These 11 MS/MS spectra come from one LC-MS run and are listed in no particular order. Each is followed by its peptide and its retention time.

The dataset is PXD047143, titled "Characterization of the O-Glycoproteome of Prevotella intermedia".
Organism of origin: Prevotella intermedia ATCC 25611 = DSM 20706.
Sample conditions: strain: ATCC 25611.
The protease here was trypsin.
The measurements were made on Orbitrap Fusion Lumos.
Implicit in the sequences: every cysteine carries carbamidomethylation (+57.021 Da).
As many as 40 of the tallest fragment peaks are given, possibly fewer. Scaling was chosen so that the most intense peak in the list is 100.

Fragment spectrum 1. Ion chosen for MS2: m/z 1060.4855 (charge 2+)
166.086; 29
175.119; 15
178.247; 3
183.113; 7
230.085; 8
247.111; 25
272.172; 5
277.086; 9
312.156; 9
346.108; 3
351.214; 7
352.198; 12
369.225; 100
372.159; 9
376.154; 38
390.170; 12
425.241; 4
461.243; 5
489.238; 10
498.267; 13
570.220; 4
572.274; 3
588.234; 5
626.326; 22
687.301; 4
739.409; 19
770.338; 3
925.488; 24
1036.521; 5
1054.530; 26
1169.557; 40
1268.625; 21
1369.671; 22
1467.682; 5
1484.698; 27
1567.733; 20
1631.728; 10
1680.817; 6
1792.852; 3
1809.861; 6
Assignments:
mz,ion
175.119,y1
183.113,b2-64
247.111,b2
272.172,y2
277.086,internal M(ox)E
312.156,b3-64
351.214,y3-18
352.198,y3-17
369.225,y3
372.159,internal M(ox)EL-18
376.154,b3
390.170,internal M(ox)EL
425.241,b4-64
461.243,a4
489.238,b4
498.267,y4
572.274,b5-64
626.326,y5
687.301,b6-64
739.409,y6
925.488,y7
1036.521,y8-18
1054.530,y8
1169.557,y9
1268.625,y10
1369.671,y11
1467.682,y12-17
1484.698,y12
1567.733,y13-64
1631.728,y13
1680.817,y14-64
1809.861,y15-64
Sequence: VM(ox)ELM(ox)DTVDEWIQEPPR
Posterior probability: 99%
Alternative assignments: none close
Retention time: 46.5 min

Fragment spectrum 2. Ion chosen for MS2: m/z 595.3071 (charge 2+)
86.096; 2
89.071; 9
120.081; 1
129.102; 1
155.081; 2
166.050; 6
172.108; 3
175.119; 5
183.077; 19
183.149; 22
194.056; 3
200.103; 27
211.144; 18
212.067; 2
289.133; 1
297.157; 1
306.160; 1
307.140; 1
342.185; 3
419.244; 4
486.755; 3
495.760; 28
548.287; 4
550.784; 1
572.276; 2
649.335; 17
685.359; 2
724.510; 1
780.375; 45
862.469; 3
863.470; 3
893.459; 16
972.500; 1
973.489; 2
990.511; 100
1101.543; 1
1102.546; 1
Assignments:
mz,ion
86.096,imm(L/I)
172.108,a2
175.119,y1
183.077,b2-17
183.149,internal PL-28
200.103,b2
211.144,internal PL
289.133,y2-17
297.157,b3
306.160,y2
342.185,internal PLM
419.244,y3
486.755,y8-18(2+)
495.760,y8(2+)
548.287,y4
550.784,y9-18(2+)
572.276,internal PLMTE
649.335,y5
685.359,internal PLMTEI
780.375,y6
893.459,y7
972.500,y8-18
973.489,y8-17
990.511,y8
1101.543,y9-17
1102.546,y9-17 iso1
Sequence: AQPLMTEIMR
Posterior probability: 99%
Alternative assignments: none close
Retention time: 37.2 min

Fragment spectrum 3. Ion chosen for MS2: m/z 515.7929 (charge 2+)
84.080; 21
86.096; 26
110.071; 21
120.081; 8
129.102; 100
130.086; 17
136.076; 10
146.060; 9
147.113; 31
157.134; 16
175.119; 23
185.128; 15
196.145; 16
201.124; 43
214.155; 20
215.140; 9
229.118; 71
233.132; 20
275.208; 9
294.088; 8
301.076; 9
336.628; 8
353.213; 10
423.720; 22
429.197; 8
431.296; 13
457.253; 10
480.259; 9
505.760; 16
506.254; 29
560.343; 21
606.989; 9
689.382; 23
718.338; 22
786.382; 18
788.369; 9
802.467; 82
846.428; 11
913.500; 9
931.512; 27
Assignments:
mz,ion
84.080,imm(K-17)
86.096,imm(L/I)
129.102,y1-18
130.086,y1-17
147.113,y1
201.124,a2
229.118,b2
275.208,y2
429.197,internal IEEG
431.296,y4
457.253,y8-18(2+)
560.343,y5
689.382,y6
802.467,y7
913.500,y8-18
931.512,y8
Sequence: VEIEEGVKK
Posterior probability: 99%
Alternative assignments: none close
Retention time: 20.5 min

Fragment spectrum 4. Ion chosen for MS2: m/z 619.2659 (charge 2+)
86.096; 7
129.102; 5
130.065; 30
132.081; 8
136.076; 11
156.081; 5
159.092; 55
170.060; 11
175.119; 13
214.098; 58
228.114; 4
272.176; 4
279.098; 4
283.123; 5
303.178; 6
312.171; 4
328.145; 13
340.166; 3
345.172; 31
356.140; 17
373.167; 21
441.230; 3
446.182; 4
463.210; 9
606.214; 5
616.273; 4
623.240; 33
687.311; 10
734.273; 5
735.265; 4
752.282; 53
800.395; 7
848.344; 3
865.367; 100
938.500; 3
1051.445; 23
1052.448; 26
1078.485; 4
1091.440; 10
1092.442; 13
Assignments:
mz,ion
86.096,imm(L/I)
159.092,imm(W)
175.119,y1
303.178,y2
345.172,a2
373.167,b2
446.182,y3-17
463.210,y3
606.214,y4-17
623.240,y4
734.273,y5-18
752.282,y5
848.344,y6-17
865.367,y6
1051.445,y7
1052.448,y7 iso1
Sequence: WWLECCQR
Posterior probability: 99%
Alternative assignments: none close
Retention time: 36.5 min

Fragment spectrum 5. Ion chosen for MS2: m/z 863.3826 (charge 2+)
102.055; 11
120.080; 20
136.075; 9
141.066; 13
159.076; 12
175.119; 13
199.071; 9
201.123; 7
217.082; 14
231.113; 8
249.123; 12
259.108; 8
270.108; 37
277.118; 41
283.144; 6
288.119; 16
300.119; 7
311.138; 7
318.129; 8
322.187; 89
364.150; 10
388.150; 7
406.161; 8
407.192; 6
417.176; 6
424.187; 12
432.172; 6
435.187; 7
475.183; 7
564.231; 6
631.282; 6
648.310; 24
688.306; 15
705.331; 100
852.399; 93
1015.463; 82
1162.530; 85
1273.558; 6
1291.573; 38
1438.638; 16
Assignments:
mz,ion
102.055,imm(E)
120.080,imm(F)
136.075,imm(Y)
141.066,b2-18
159.076,b2
175.119,y1
199.071,internal SE-18
217.082,internal SE
249.123,internal EF-28
259.108,internal EF-18
270.108,b3-18
277.118,internal EF
283.144,internal FY-28
288.119,b3
311.138,internal FY
322.187,y2
364.150,internal SEF
388.150,internal EFE-18
406.161,internal EFE
407.192,a4
417.176,b4-18
424.187,internal FEF
435.187,b4
564.231,b5
631.282,y5-17
648.310,y5
688.306,y6-17
705.331,y6
852.399,y7
1015.463,y8
1162.530,y9
1273.558,y10-18
1291.573,y10
1438.638,y11
Sequence: ASEFEFYFGPNDFR
Posterior probability: 99%
Alternative assignments: none close
Retention time: 50.2 min

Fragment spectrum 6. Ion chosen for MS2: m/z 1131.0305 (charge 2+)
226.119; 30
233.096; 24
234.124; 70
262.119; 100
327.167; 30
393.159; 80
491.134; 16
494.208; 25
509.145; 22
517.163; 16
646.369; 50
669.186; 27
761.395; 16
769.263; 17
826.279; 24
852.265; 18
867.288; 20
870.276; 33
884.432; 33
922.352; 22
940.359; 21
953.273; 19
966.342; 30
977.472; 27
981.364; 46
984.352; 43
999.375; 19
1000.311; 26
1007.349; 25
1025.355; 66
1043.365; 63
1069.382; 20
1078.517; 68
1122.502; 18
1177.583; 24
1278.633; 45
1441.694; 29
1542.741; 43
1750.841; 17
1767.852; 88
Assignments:
mz,ion
226.119,internal PQ
233.096,internal MT
234.124,a2
262.119,b2
327.167,internal TPQ
393.159,b3
494.208,b4
646.369,y5
761.395,y6
884.432,y15(2+)
977.472,y8
1078.517,y9
1177.583,y10
1278.633,y11
1441.694,y12
1542.741,y13
1750.841,y15-17
1767.852,y15
Sequence: NFMTPQTYTVTSEDGQWKK
Posterior probability: 99%
Alternative assignments: none close
Retention time: 35.0 min

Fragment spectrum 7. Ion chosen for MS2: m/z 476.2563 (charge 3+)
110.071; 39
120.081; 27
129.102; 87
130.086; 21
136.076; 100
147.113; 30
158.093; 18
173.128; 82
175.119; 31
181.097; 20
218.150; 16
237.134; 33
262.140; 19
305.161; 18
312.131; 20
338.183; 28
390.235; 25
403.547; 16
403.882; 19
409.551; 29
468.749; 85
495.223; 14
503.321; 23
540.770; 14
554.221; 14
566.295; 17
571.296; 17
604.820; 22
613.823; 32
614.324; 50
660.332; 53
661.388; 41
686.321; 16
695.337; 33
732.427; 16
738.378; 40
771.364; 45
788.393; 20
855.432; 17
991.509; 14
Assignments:
mz,ion
110.071,imm(H)
129.102,y1-18
130.086,y1-17
147.113,y1
173.128,a2
262.140,y2
338.183,b3
390.235,y3
409.551,y11(3+)
495.223,internal HVEE
503.321,y4
566.295,b5
604.820,y11-18(2+)
613.823,y11(2+)
661.388,y6
695.337,b6
732.427,y7
Sequence: TVHVEEAGTLKDK
Posterior probability: 99%
Alternative assignments: none close
Retention time: 20.7 min

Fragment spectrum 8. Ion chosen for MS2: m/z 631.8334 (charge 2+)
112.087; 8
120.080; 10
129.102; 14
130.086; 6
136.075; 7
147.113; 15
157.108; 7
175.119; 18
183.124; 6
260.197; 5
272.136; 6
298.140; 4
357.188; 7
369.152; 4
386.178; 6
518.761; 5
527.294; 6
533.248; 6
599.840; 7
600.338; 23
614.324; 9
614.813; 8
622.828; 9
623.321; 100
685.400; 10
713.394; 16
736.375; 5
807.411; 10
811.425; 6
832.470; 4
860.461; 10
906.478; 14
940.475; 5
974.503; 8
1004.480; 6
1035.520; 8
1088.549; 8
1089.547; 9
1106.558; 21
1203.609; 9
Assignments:
mz,ion
112.087,imm(R-17)
120.080,imm(F)
157.108,y1-18
175.119,y1
272.136,y2-17
357.188,b3
386.178,y3-17
527.294,b5
533.248,y4-17
614.324,b6
622.828,precursor-18(2+)
623.321,precursor-17(2+)
685.400,a7
713.394,b7
736.375,y6
807.411,y7
832.470,a8
860.461,b8
906.478,y8
974.503,b9
1035.520,y9
1088.549,b10
1089.547,b10 iso1
1106.558,y10
Sequence: RAEVASVFNNR
Posterior probability: 99%
Alternative assignments: none close
Retention time: 24.8 min

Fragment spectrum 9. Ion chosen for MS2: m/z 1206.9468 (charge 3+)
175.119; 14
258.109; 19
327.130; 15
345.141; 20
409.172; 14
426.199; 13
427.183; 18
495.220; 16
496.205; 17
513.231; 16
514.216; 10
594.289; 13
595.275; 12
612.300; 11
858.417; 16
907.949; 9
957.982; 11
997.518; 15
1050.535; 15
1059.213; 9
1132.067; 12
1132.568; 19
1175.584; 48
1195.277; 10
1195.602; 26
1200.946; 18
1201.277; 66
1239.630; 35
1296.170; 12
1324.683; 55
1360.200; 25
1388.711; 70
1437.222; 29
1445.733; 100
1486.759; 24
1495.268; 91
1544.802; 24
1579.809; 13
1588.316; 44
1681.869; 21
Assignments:
mz,ion
175.119,y1
258.109,b2
327.130,b3-18
345.141,b3
426.199,b4-18
427.183,b4-17
513.231,b5-18
514.216,b5-17
612.300,b6-18
858.417,y15(2+)
907.949,y16(2+)
1050.535,y19(2+)
1132.067,y20(2+)
1132.568,y20(2+) iso1
1175.584,y21(2+)
1200.946,precursor-18(3+)
1201.277,precursor-17(3+)
1239.630,y22(2+)
1296.170,y23(2+)
1324.683,y24(2+)
1360.200,y25(2+)
1388.711,y26(2+)
1437.222,y27-17(2+)
1445.733,y27(2+)
1486.759,y28-17(2+)
1495.268,y28(2+)
1544.802,y29(2+)
1579.809,y30-17(2+)
1588.316,y30(2+)
Sequence: QESVSVVNGAGLKSYSVVVGSFGVRANAYNFQER
Posterior probability: 99%
Alternative assignments: none close
Retention time: 44.2 min

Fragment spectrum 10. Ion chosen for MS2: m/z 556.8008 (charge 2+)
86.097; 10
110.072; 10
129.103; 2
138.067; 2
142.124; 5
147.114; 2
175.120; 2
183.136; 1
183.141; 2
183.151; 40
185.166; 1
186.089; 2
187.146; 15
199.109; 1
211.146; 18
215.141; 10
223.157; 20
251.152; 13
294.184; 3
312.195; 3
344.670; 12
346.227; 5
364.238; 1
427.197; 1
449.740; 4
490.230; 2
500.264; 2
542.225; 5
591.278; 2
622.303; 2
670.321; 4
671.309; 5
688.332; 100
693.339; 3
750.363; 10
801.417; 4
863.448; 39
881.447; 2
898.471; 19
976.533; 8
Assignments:
mz,ion
86.097,imm(L/I)
129.103,y1-18
147.114,y1
183.151,internal PI-28
187.146,a2
199.109,internal TP
211.146,internal PI
215.141,b2
294.184,b3-18
312.195,b3
344.670,y6(2+)
427.197,internal PTNN
449.740,y8(2+)
490.230,y4
500.264,y9(2+)
542.225,internal PTNND
591.278,y5
670.321,y6-18
671.309,y6-17
688.332,y6
801.417,y7
881.447,y8-17
898.471,y8
Sequence: ITPIPTNNDK
Posterior probability: 99%
Alternative assignments: none close
Likely interfering peptide: HILGAMTTNR, charge 2, m/z 557.30; its peaks: y1 175.120, b2 251.152, b3 364.238, y5 622.303, y6 693.339, y7 750.363, y8 863.448, y9 976.533
Retention time: 24.2 min

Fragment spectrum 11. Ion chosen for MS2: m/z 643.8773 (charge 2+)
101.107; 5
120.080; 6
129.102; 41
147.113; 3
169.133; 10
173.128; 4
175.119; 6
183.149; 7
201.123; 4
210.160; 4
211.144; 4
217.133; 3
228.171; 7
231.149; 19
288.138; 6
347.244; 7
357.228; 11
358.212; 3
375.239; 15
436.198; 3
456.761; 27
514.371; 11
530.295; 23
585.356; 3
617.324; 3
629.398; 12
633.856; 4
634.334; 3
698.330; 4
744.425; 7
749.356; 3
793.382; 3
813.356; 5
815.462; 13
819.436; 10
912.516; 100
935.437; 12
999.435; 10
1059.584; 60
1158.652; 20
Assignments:
mz,ion
101.107,a1
120.080,imm(F)
175.119,y1
210.160,b2-18
211.144,b2-17
228.171,b2
347.244,a3
357.228,b3-18
358.212,b3-17
375.239,b3
456.761,y8(2+)
514.371,y4
530.295,y9(2+)
629.398,y5
744.425,y6
815.462,y7
912.516,y8
1059.584,y9
1158.652,y10
Sequence: KVFPADDIIIR
Posterior probability: 99%
Alternative assignments: none close
Retention time: 35.5 min